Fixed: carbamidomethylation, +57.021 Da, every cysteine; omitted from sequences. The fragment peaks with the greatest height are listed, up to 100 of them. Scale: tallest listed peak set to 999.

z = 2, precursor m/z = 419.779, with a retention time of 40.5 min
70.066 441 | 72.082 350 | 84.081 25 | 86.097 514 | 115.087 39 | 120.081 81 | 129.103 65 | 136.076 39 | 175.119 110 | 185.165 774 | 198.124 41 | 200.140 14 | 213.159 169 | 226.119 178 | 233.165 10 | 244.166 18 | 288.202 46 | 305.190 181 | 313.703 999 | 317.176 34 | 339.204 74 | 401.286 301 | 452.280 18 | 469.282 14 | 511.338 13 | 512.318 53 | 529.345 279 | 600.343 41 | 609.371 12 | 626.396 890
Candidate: VLPQIIR
Assignment confidence: 99%
Calculated monoisotopic mass: 837.5436 Da
Intensity explained: 93%
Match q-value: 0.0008
From protein: SKI2 protein (SMACR_06856, A0A8S8ZM36)
Protein positions: 677-683
Precursor neutral mass: 837.543 Da
Residues whose order the peaks leave open: V1-L2
Peaks accounted for: 175.119 -> y1 | 288.202 -> y2 | 401.286 -> y3 | 529.345 -> y4 | 626.396 -> y5 | 313.703 -> y5^2 | 213.159 -> b2 | 511.338 -> y4-H2O | 512.318 -> y4-NH3 | 609.371 -> y5-NH3 | 305.190 -> y5-NH3^2 | 185.165 -> a2 | 198.124 -> int PQ-CO | 226.119 -> int PQ | 339.204 -> int LPQ | 70.066 -> P immonium | 72.082 -> V immonium | 86.097 -> L/I immonium

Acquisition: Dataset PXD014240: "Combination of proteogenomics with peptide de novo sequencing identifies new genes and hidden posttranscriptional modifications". The sample was obtained from Sordaria macrospora. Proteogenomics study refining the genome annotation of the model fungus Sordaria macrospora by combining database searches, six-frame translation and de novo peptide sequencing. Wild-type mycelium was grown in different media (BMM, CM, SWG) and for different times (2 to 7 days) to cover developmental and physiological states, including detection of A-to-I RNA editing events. Recorded for this sample: strain: R19027 (wild type); genotype: wild type; genome: PRJNA391581; material: mycelium; time: 7 days; medium: BMM liquid medium; method: trypsin digestion, pH 8. Proteins were proteolysed with trypsin.